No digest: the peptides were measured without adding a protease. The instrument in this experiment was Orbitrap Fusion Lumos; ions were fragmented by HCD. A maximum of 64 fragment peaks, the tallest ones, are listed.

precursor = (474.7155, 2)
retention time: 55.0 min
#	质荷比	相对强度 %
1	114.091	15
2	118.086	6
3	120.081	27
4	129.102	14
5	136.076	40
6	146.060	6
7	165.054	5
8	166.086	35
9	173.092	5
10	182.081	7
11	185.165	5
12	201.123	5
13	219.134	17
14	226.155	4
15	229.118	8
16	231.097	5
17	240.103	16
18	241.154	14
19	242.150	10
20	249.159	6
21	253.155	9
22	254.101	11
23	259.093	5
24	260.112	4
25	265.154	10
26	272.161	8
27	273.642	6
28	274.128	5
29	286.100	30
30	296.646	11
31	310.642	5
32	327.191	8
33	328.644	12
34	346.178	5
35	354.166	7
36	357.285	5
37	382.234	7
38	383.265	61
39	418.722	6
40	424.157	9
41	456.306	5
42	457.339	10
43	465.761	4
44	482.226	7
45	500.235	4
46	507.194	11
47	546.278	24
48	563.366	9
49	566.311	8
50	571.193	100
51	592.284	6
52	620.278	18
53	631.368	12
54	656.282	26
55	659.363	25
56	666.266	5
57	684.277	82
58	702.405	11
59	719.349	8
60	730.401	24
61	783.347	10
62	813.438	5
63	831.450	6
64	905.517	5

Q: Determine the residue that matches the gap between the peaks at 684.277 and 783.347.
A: A residue mass of 99.068, that of valine (V), matches the observed gap of 99.070.

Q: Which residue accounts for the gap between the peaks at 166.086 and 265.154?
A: Subtraction gives 99.068, which matches the residue mass of valine (V) (99.068).

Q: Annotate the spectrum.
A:
166.09 y(1) +F
265.15 y(2) +V
424.16 b(5)
571.19 b(6) +M[Oxidation]
286.10 b(6) 2+
684.28 b(7) +I
783.35 b(8) +V
507.19 b(6)-CH4SO
620.28 b(7)-CH4SO
666.27 b(7)-H2O
719.35 b(8)-CH4SO
656.28 a(7)
120.08 immonium F

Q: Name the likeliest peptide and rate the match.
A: GHDGGM[Oxidation]IVF
P(correct): 99%

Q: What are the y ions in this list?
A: y1 and y2.

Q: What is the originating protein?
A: Coatomer subunit alpha (COPA, P53621), residues 309 to 317.